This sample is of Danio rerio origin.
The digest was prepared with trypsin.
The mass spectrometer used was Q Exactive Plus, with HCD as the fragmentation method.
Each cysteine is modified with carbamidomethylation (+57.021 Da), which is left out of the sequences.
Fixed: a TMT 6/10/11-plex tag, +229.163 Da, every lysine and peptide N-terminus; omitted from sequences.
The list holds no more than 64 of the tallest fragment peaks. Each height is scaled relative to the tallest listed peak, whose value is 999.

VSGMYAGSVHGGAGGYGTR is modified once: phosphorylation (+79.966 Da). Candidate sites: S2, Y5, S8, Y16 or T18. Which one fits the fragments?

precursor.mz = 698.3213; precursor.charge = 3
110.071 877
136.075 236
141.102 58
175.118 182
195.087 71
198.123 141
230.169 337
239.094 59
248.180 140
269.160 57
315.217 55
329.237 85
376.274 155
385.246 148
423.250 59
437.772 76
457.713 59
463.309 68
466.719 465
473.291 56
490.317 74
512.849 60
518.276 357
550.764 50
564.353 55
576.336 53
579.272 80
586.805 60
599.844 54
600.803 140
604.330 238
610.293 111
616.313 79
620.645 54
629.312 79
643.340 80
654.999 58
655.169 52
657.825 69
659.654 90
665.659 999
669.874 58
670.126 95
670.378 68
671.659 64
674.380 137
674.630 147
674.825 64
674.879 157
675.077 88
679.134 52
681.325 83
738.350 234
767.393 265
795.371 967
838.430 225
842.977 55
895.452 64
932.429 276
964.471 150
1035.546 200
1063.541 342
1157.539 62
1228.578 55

S8 is the modified position, so the peptide reads VSGMYAGS[+79.9663]VHGGAGGYGTR. Ion evidence (b5 at 767.393, b6 at 838.430 and b7 at 895.452) fits S8, not Y5. The observation of b4 at 604.330, b5 at 767.393 and b6 at 838.430 is consistent with S8 and inconsistent with S2. Localization to S8 is in line with y10(2+) at 466.719, y9 at 795.371 and y10 at 932.429; localization to Y16 is not.

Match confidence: 99%
Fragment annotation:
175.12,y1
610.29,y6
681.33,y7
738.35,y8
795.37,y9
932.43,y10
466.72,y10(2+)
329.24,b1
473.29,b3
604.33,b4
767.39,b5
838.43,b6
895.45,b7
457.71,y10-H2O(2+)
550.76,y12-H3PO4(2+)
1157.54,y13-H3PO4
579.27,y13-H3PO4(2+)
1228.58,y14-H3PO4
964.47,b8-H3PO4
1063.54,b9-H3PO4
600.80,b10-H3PO4(2+)
629.31,b11-H3PO4(2+)
657.83,b12-H3PO4(2+)
576.34,a4
665.66,parent-H3PO4(3+)
195.09,int HG
110.07,immonium H
136.08,immonium Y
230.17,tag ion